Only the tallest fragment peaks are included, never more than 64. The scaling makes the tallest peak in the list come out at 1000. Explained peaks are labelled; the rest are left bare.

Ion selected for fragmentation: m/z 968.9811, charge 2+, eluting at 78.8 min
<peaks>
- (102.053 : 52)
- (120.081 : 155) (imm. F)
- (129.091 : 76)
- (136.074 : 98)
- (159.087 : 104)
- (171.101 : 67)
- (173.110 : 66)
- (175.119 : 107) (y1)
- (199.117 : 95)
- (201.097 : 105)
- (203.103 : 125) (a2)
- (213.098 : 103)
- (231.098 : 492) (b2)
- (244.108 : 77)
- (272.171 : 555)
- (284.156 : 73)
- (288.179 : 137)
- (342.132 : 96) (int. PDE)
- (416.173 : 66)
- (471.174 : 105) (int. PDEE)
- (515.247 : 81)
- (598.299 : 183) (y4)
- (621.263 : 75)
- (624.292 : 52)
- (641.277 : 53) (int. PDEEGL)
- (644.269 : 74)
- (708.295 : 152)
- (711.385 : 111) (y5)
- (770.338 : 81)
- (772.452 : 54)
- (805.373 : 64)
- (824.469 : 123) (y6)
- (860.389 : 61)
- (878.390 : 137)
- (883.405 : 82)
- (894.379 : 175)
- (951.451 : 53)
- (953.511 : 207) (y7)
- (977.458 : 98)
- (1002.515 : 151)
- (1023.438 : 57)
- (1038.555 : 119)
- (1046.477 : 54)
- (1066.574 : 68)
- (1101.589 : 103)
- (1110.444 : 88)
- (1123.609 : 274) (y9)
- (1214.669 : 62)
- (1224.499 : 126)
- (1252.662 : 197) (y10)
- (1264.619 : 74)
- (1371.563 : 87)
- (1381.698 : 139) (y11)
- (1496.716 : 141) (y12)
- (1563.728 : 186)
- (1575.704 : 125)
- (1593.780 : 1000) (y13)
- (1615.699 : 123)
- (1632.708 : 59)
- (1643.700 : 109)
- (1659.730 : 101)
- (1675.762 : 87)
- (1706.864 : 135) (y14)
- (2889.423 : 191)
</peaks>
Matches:
  TEIPDEEGLELIFFER, 99%
PTMs: none
Formula: C88H133N19O30
Precursor error: +0.6 ppm
Bond coverage: 11 of 15
Observed mass: 1935.948 Da
Order not fixed by the main ion series: T1-E2, G8-L9, F13-E15

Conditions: The digestion used trypsin.